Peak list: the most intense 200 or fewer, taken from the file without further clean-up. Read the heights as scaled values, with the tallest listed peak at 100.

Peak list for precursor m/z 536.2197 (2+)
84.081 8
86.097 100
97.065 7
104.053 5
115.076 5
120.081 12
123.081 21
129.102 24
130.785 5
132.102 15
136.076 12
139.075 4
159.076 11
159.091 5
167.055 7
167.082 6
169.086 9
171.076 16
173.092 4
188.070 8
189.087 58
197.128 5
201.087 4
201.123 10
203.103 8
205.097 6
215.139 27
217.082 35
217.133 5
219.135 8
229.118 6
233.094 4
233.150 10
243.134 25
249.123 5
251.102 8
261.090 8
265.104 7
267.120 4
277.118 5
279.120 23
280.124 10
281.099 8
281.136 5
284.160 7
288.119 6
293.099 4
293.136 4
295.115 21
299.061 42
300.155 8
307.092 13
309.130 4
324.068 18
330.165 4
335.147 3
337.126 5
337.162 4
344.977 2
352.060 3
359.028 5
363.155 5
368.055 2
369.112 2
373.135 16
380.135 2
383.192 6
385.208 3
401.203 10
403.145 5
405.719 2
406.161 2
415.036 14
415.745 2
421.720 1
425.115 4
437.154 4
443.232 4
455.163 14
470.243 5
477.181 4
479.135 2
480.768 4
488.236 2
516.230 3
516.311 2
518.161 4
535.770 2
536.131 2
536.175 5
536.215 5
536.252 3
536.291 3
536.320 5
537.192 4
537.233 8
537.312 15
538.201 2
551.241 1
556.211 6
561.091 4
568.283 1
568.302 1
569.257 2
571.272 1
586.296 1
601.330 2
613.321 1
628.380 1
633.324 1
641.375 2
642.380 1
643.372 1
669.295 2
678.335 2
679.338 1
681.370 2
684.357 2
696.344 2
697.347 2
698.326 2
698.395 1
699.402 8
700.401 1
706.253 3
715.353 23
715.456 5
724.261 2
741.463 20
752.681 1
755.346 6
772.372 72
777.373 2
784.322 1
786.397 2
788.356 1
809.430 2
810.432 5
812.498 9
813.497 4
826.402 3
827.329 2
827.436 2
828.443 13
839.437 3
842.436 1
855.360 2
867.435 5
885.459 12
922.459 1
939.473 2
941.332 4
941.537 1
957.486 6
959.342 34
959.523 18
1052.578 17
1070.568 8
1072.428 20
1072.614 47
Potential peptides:
- SEADLECSFA, possible
Observed mass: 1070.425 Da
Peak identities: 556.211 = y5; 669.295 = y6 +L; 784.322 = y7 +D; 855.360 = y8 +A; 217.082 = b2 +SE; 288.119 = b3 +A; 403.145 = b4 +D; 516.230 = b5 +L; 538.201 = y5-H2O; 189.087 = a2; 488.236 = a5; 536.215 = parent++; 86.097 = Imm-L/I; 120.081 = Imm-F

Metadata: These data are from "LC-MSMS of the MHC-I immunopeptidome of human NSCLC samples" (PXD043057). The sample was prepared from Homo sapiens. Recorded for this sample: material: lung tumor tissue; clinical group: non-small cell lung carcinoma; extract: MHC class I immunoprecipitation (W6/32), eluted peptides. Digestion protocol: none (no protease). Measured on orbitrap.